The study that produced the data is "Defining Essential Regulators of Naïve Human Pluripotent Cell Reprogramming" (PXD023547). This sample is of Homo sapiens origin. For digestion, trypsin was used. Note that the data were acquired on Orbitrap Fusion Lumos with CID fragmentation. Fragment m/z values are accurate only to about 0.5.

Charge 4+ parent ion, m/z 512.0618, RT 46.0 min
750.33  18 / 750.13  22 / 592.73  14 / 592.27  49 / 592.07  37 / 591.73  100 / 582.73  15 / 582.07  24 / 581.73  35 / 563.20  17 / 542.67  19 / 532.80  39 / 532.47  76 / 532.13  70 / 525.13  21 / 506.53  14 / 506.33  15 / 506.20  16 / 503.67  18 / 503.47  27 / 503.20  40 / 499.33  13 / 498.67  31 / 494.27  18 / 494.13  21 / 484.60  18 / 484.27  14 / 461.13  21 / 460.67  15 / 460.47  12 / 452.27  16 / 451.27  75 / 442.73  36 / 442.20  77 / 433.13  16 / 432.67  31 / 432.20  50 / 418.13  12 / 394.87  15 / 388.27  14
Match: [+304.2071]-AMENIGELK[+304.2071]K[+304.2071]
Conf.: secure
Mods: a TMTpro tag on the N-terminus, a TMTpro tag on K9 and a TMTpro tag on K10
Calculated monoisotopic mass: 2044.2172 Da
Matched intensity: 28%
Backbone bonds with an ion: 6 of 9
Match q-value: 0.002
From protein: Probable ATP-dependent RNA helicase DDX46 (DDX46, Q7L014)
Species: Homo sapiens
Order not fixed by the main ion series: A1-N4
What each peak is: 451.27 (y1), 591.73 (y5++), 750.33 (b4), 432.20 (b5++), 460.67 (b6++), 525.13 (b7++), 581.73 (b8++), 452.27 (y1 13C)